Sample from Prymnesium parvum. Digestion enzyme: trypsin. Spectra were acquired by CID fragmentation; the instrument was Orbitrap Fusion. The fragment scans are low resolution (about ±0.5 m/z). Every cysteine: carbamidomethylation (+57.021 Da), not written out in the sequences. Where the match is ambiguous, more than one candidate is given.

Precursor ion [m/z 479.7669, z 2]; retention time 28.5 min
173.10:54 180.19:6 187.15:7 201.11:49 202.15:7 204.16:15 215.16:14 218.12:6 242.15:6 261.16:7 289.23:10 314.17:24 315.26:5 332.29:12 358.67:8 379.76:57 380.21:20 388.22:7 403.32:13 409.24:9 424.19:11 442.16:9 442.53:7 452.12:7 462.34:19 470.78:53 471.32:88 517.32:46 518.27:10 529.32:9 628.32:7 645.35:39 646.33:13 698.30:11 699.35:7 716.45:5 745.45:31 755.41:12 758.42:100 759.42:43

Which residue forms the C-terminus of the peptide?
K (lysine).

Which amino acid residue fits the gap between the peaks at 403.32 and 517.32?
The distance between the peaks is 114.00, which fits the residue mass of asparagine (N), 114.04.

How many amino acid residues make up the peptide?
The peptide is 9 residues long.

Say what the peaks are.
| m/z | ion |
|---|---|
| 204.16 | y2 +GK |
| 332.29 | y3 +Q |
| 403.32 | y4 +A |
| 517.32 | y5 +N |
| 645.35 | y6 +Q |
| 758.42 | y7 +L |
| 379.76 | y7^2 |
| 201.11 | b2 +SI |
| 442.16 | b4 +LQ |
| 755.41 | b7 +NAQ |
| 187.15 | y2-NH3 |
| 628.32 | y6-NH3 |
| 424.19 | b4-H2O |
| 173.10 | a2 |
| 314.17 | b3 or y3-H2O |
| 470.78 | prec-H2O^2 |
| 518.27 | y5 iso1 |
| 646.33 | y6 iso1 |
| 759.42 | y7 iso1 |

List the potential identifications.
SILQNAQGK (firm)

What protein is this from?
Importin N-terminal domain-containing protein (AB1Y20_006547, A0AB34J0Z6), residues 753 to 761.